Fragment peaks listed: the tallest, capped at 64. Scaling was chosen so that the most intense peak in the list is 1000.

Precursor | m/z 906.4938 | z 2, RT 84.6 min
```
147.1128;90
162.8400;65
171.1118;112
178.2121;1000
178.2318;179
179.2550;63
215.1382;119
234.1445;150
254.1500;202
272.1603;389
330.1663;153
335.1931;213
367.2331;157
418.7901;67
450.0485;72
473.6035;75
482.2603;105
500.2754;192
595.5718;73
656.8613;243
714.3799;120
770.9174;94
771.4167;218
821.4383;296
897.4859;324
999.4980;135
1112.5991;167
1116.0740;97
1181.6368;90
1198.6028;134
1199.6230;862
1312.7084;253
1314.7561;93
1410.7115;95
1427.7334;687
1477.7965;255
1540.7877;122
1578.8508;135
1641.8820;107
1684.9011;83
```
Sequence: AVTLDK(+114.04)DAYYRRVK
Confidence in the match: 0.85
Alternatives: nothing close
Mods: a diglycine remnant of ubiquitin on K6; Elemental formula: C80H130N24O24; Share of listed intensity explained: 46%; Cleavages seen: 6 of 13; From protein: FACT complex subunit SPT16 (SUPT16H, Q9Y5B9); Residues: 2-15; Protein's organism: Homo sapiens; Precursor neutral mass: 1810.973 Da
Assignments: 147.1128 y1, 171.1118 b2, 215.1382 int(TL), 254.1500 b3-H2O, 272.1603 b3, 330.1663 int(TLD), 367.2331 b4-H2O, 482.2603 b5-H2O, 500.2754 b5, 656.8613 y9++, 714.3799 y10++, 770.9174 y11++, 821.4383 y12++, 897.4859 parent-H2O++, 1312.7084 y9, 1410.7115 b11, 1427.7334 y10, 1641.8820 y12

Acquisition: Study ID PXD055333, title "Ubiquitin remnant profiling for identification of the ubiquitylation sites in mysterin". The origin of the sample is Homo sapiens. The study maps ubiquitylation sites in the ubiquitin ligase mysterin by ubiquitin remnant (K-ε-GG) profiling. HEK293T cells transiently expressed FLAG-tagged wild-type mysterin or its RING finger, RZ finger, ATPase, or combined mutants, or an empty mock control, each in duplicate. The sample: strain: HEK293T; material: cells; extract: K-ε-GG ubiquitin remnant peptide enrichment. The protease used was trypsin. How were the spectra acquired? On Orbitrap Fusion Lumos, using HCD.